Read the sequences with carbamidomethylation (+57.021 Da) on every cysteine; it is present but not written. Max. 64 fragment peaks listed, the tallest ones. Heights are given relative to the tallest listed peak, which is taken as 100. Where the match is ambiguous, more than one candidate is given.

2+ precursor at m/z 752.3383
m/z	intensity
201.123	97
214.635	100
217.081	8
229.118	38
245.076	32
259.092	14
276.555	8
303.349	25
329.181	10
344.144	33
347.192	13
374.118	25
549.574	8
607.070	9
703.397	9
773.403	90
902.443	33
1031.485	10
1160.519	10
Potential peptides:
#1 DLDEEEPTEVEAK (prob. 0.99)
Mods: none | Molecular formula: C62H98N14O29 | Precursor error: -0.2 ppm | Share of listed intensity explained: 72% | Cleavages seen: 6 of 12 | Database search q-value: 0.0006 | Observed mass: 1502.662 Da | Order not shown by the fragments: D1-L2, P7-V10, E11-K13
Explained peaks: y3 (347.19), y7 (773.40), y8 (902.44), y9 (1031.49), y10 (1160.52), b2 (229.12), b3 (344.14), y3-H2O (329.18), a2 (201.12), int. DE-CO (217.08), int. DE (245.08), int. EE (259.09), int. DEE (374.12)

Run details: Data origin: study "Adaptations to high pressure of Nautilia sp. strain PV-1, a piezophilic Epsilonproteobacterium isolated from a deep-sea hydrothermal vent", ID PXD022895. The material is from Nautilia sp. PV-1. The study examines how hydrostatic pressure affects protein expression in a piezophilic, thermophilic, chemolithoautotrophic deep-sea vent bacterium. Cells were grown in a high-pressure continuous culture at high pressure (20 MPa) and low pressure, and in low-pressure batch culture, and compared by label-free spectral-counting proteomics with two biological and two technical replicates. Recorded for this sample: strain: PV-1; material: cells; genome: NZ_CP026530. Proteins were subjected to digestion with trypsin. The experiment used Q Exactive HF as its mass spectrometer.